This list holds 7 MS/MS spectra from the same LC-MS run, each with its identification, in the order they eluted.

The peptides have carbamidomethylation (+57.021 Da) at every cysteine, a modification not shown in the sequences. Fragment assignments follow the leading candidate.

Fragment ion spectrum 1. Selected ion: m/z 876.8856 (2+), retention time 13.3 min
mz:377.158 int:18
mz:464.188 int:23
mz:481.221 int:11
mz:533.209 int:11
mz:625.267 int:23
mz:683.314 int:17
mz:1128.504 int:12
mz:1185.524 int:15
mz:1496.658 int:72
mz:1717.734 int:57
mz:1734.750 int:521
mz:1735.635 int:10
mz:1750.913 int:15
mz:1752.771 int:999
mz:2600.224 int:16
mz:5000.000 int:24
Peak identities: y(7) = 683.31 | y(12) = 1128.50 | y(13) = 1185.52 | y(16) = 1496.66 | b(4) = 481.22 | b(6) = 625.27 | b(3)-NH3 = 377.16 | b(4)-NH3 = 464.19 | p = 1752.77
Peptide call: QQHSSGPGGSFGYSSGGR
Confidence: fairly high
Modified residues: none
Monoisotopic mass: 1751.7612 Da
Measured neutral mass: 1751.757 Da

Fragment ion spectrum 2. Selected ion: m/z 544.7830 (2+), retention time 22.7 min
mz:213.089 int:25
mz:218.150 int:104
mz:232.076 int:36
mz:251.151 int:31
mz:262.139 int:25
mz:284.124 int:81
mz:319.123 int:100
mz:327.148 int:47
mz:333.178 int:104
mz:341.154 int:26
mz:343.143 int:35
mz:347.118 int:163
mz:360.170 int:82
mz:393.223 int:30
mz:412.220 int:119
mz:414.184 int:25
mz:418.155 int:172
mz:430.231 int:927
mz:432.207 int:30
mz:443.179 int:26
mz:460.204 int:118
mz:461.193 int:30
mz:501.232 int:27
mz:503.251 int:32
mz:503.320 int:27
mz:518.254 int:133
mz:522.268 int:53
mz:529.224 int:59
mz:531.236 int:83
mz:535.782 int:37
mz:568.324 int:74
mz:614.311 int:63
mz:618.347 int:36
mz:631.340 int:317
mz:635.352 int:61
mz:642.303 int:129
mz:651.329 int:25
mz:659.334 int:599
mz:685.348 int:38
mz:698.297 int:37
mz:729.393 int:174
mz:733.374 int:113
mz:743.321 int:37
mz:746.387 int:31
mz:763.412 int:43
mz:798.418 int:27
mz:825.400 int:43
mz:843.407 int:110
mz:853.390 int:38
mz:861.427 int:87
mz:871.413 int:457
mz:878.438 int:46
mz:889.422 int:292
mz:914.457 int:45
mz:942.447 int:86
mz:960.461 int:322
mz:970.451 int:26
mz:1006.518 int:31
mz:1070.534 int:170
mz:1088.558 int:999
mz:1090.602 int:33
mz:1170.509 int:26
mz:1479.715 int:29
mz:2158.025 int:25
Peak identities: y(2) = 218.15 | y(3) = 333.18 | y(4) = 430.23 | y(6) = 729.39 | y(7) = 889.42 | y(8) = 960.46 | b(3) = 360.17 | b(5) = 659.33 | b(7) = 871.41 | b(8) = 942.45 | y(4)-H2O = 412.22 | b(3)-NH3 = 343.14 | b(4)-NH3 = 529.22 | b(5)-NH3 = 642.30 | a(5) = 631.34 | a(8) = 914.46 | p-H2O 2+ = 535.78 | p = 1088.56 | internal PD = 213.09 | internal AC = 232.08 | internal PDA = 284.12 | internal CW-CO = 319.12 | internal CW = 347.12 | internal ACW = 418.16 | internal CWI = 460.20 | internal ACWI = 531.24
Peptide call: KACWIPDAK
Confidence: high
Modified residues: only the fixed ones
Monoisotopic mass: 1087.5485 Da
Measured neutral mass: 1087.551 Da

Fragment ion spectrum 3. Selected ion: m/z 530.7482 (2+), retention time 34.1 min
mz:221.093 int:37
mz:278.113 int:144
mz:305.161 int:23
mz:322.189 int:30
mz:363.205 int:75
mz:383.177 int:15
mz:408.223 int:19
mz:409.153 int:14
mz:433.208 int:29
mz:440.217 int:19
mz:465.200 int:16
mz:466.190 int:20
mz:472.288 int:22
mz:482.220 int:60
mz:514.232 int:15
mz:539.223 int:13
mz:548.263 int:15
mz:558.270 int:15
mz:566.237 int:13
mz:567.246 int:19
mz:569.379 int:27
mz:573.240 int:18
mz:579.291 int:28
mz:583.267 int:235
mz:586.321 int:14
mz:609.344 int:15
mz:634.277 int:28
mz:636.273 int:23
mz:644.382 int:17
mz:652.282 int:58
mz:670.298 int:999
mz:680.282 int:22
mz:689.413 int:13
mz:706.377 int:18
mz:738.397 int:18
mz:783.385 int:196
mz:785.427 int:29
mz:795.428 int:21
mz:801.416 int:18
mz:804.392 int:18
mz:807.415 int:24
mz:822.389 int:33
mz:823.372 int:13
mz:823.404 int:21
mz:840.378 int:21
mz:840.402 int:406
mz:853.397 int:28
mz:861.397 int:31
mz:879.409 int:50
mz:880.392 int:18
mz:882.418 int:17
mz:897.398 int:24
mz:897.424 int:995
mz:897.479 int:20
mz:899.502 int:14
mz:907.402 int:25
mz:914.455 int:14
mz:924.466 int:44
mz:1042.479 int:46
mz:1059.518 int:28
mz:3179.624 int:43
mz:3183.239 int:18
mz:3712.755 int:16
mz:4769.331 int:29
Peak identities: y(2) = 322.19 | y(3) = 482.22 | y(4) = 583.27 | y(5) = 670.30 | y(6) = 783.39 | y(7) = 840.40 | y(8) = 897.42 | b(2) = 221.09 | b(3) = 278.11 | y(2)-NH3 = 305.16 | y(3)-NH3 = 465.20 | y(4)-NH3 = 566.24 | y(5)-H2O = 652.28 | y(7)-H2O = 822.39 | y(7)-NH3 = 823.37 | y(8)-H2O = 879.41 | y(8)-NH3 = 880.39 | y(8)-H2O 2+ = 440.22 | internal TCF = 409.15
Peptide call: YGGISTCFR
Confidence: high
Modified residues: only the fixed ones
Monoisotopic mass: 1059.4808 Da
Measured neutral mass: 1059.482 Da

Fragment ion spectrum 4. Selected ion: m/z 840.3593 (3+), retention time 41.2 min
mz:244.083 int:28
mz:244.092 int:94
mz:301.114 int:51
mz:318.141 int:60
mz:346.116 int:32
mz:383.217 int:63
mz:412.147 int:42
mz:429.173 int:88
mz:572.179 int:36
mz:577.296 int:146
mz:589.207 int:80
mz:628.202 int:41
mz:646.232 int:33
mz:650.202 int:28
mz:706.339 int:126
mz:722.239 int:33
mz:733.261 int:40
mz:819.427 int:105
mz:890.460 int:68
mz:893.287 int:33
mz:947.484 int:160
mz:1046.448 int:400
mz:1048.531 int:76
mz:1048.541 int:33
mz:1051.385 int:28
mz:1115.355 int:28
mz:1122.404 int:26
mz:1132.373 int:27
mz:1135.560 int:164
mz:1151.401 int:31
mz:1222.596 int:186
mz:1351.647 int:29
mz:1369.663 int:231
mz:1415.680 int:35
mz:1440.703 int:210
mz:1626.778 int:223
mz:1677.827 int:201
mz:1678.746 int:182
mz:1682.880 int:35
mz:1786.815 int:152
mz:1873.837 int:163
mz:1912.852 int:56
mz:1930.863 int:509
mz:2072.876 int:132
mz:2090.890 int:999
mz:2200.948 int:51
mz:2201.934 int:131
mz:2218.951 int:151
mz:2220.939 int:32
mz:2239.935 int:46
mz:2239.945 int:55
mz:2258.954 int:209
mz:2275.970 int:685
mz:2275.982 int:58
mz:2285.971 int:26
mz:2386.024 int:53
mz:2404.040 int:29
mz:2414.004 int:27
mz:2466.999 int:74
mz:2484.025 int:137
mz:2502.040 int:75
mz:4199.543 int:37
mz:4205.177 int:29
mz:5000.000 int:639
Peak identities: y(3) = 383.22 | y(5) = 577.30 | y(6) = 706.34 | y(7) = 819.43 | y(8) = 890.46 | y(9) = 947.48 | y(10) = 1048.53 | y(11) = 1135.56 | y(12) = 1222.60 | y(13) = 1369.66 | y(14) = 1440.70 | y(15) = 1626.78 | y(16) = 1786.82 | y(17) = 1873.84 | y(18) = 1930.86 | y(19) = 2090.89 | y(20) = 2218.95 | y(21) = 2275.97 | y(22) = 2404.04 | b(2) = 244.09 | b(3) = 301.11 | b(4) = 429.17 | b(5) = 589.21 | b(6) = 646.23 | b(7) = 733.26 | b(8) = 893.29 | y(13)-H2O = 1351.65 | y(18)-H2O = 1912.85 | y(19)-H2O = 2072.88 | y(20)-H2O = 2200.95 | y(20)-NH3 = 2201.93 | y(21)-NH3 = 2258.95 | y(22)-H2O = 2386.02 | b(4)-NH3 = 412.15 | b(5)-NH3 = 572.18 | internal GQC = 346.12
Peptide call: DQGQCGSCWAFSSTGALEGHHAR
Confidence: high
Modified residues: only the fixed ones
Monoisotopic mass: 2518.0502 Da
Measured neutral mass: 2518.056 Da

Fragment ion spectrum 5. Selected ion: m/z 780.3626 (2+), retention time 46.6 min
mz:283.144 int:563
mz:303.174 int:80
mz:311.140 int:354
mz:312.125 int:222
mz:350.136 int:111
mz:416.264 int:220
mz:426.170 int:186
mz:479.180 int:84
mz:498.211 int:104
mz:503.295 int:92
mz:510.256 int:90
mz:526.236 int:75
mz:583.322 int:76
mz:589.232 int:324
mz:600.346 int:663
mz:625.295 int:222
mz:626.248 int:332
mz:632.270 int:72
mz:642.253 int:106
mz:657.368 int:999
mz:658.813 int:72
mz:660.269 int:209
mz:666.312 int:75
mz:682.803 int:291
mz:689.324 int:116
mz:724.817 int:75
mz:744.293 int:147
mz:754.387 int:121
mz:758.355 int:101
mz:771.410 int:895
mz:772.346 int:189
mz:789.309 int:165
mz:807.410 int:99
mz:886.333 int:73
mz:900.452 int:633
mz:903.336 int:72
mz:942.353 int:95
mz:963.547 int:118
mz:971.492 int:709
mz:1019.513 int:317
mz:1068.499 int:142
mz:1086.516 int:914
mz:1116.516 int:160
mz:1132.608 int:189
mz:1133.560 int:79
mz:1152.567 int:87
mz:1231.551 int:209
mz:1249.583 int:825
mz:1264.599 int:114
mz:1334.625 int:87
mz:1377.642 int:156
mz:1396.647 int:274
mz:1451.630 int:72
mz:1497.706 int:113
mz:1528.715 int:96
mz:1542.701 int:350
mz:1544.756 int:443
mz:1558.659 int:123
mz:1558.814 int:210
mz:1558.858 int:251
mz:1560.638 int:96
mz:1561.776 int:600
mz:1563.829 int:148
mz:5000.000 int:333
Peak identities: y(2) = 303.17 | y(3) = 416.26 | y(4) = 503.30 | y(5) = 600.35 | y(6) = 657.37 | y(7) = 771.41 | y(8) = 900.45 | y(9) = 971.49 | y(10) = 1086.52 | y(11) = 1249.58 | y(11) 2+ = 625.30 | y(12) = 1396.65 | b(2) = 311.14 | b(4) = 589.23 | b(5) = 660.27 | b(6) = 789.31 | y(5)-NH3 = 583.32 | y(7)-NH3 = 754.39 | y(10)-H2O = 1068.50 | b(5)-H2O = 642.25 | b(7)-NH3 = 886.33 | b(8)-H2O = 942.35 | a(2) = 283.14 | a(5) = 632.27 | internal YDA = 350.14 | internal YDAE = 479.18
Peptide call: YFYDAENGPSLQR
Confidence: high
Modified residues: none
Monoisotopic mass: 1558.7052 Da
Measured neutral mass: 1558.711 Da

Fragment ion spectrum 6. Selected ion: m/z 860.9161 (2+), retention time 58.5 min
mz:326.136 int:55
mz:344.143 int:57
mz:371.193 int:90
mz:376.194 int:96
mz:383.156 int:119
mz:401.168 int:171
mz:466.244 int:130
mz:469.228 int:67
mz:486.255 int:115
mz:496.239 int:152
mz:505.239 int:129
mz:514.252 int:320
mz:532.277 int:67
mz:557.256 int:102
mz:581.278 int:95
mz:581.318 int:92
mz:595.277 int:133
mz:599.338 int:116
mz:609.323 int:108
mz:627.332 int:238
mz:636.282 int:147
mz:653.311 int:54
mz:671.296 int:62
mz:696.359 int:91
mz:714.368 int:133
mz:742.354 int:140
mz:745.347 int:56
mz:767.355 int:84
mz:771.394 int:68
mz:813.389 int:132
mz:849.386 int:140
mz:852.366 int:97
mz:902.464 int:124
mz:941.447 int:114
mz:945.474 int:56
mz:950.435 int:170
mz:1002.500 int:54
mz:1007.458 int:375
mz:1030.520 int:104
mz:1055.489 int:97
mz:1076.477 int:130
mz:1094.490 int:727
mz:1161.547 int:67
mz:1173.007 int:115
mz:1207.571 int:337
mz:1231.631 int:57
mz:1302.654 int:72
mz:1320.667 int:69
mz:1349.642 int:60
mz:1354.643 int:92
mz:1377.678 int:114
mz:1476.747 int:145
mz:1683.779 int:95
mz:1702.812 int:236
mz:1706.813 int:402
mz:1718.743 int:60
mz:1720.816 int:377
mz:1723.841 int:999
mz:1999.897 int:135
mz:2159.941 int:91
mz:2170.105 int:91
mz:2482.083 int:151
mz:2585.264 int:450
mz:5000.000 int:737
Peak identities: y(4) = 376.19 | y(5) = 505.24 | y(6) = 636.28 | y(8) = 849.39 | y(9) = 950.44 | y(10) = 1007.46 | y(11) = 1094.49 | y(12) = 1207.57 | y(13) = 1320.67 | y(14) = 1377.68 | y(15) = 1476.75 | b(3) = 344.14 | b(4) = 401.17 | b(5) = 514.25 | b(6) = 627.33 | b(7) = 714.37 | b(8) = 771.39 | y(11)-H2O = 1076.48 | y(12)-H2O 2+ = 595.28 | y(13)-H2O = 1302.65 | b(3)-H2O = 326.14 | b(4)-H2O = 383.16 | b(5)-H2O = 496.24 | b(6)-H2O = 609.32 | b(7)-H2O = 696.36 | a(5) = 486.26 | a(6) = 599.34 | p = 1720.82
Peptide call: EDVGLLSGTNVMEGSGR
Confidence: high
Modified residues: none
Monoisotopic mass: 1719.8098 Da
From protein: Calcium-transporting ATPase (B3G3X4)
Measured neutral mass: 1719.818 Da

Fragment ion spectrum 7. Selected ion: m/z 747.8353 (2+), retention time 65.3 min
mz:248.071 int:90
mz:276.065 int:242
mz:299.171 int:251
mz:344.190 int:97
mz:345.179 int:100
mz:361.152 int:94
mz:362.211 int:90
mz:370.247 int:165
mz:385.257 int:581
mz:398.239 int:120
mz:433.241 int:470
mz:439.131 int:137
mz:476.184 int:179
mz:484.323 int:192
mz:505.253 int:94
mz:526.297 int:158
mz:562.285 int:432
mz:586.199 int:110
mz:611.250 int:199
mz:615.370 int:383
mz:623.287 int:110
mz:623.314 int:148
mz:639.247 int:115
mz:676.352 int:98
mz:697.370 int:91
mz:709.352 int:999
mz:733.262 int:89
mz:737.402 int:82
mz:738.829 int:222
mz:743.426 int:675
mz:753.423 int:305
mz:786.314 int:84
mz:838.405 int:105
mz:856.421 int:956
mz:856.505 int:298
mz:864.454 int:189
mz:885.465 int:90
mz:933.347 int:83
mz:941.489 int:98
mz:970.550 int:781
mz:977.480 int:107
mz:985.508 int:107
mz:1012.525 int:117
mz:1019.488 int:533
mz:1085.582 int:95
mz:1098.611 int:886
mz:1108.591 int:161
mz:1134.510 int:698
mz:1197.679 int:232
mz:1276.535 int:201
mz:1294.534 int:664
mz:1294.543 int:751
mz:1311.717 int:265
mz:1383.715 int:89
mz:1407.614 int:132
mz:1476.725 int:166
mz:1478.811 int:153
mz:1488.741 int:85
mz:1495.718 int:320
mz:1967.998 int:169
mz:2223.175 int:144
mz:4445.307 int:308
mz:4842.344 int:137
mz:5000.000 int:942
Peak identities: y(4) = 433.24 | y(5) = 562.29 | y(6) = 709.35 | y(7) = 856.42 | y(8) = 1019.49 | y(9) = 1134.51 | y(10) = 1294.54 | b(3) = 361.15 | b(4) = 476.18 | b(5) = 639.25 | b(6) = 786.31 | y(3)-H2O = 344.19 | y(3)-NH3 = 345.18 | y(7)-H2O = 838.41 | y(10)-H2O = 1276.54 | a(5) = 611.25 | p-H2O 2+ = 738.83 | internal CDY = 439.13 | internal CDYF = 586.20
Peptide call: SICDYFFEAQSK
Confidence: high
Modified residues: only the fixed ones
Monoisotopic mass: 1493.6497 Da
Measured neutral mass: 1493.656 Da

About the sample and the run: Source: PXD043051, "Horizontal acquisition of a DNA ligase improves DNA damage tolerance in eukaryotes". This sample is of Adineta vaga origin. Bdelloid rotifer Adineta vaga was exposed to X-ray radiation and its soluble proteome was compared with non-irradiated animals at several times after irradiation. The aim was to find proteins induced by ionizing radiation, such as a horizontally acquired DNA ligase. Recorded for this sample: material: whole animal soluble protein extract. Protease for the digest: trypsin. The spectra were recorded on timsTOF Pro.